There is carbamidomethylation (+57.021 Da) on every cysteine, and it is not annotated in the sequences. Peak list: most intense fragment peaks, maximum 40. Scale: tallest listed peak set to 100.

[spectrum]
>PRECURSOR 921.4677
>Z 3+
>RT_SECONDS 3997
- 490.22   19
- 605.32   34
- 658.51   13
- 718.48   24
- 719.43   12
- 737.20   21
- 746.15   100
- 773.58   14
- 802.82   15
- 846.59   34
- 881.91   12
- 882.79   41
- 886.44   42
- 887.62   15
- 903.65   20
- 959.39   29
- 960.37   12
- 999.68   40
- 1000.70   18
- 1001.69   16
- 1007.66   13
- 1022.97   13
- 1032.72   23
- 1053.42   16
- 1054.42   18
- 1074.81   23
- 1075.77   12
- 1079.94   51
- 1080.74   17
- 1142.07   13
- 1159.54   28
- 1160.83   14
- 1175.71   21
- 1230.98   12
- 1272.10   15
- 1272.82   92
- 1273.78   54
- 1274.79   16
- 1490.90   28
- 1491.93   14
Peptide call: FVAPSGVDLICIPAFTDIQIDGEER (prob. 0.99)
Elemental formula: C123H192N30O40S | Error: +6.5 ppm | Share of listed intensity explained: 80% | Bonds covered: 12 of 24 | Specificity: one end was not made by the enzyme | Order not fixed by the main ion series: F1-V7, P13-F15, D17-I18, G22-R25
Ions assigned:
490.22  y4
605.32  y5
658.51  b7
718.48  y6
719.43  y6 isotope
737.20  y13-H2O²⁺
746.15  y13²⁺
773.58  b8
802.82  y14²⁺
846.59  y7
882.79  y15²⁺
886.44  b9
887.62  b9 isotope
959.39  b18²⁺ or y8
999.68  b10
1000.70  b10 isotope
1022.97  b19²⁺
1053.42  y18²⁺
1074.81  y9
1075.77  y9 isotope
1079.94  b20²⁺
1159.54  b11
1175.71  y10
1272.82  b12
1273.78  b12 isotope
1490.90  y13
1491.93  y13 isotope

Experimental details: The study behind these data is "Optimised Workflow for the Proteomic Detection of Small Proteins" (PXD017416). The sample was obtained from Bacillus subtilis subsp. subtilis str. 168. The sample: strain: 168 trp+; material: cells (intracellular proteins); extract: Arg-C digest; method: LTQ Orbitrap Elite, CID. Fragmentation by CID. Fragment masses are of low resolution, good to about 0.5 m/z.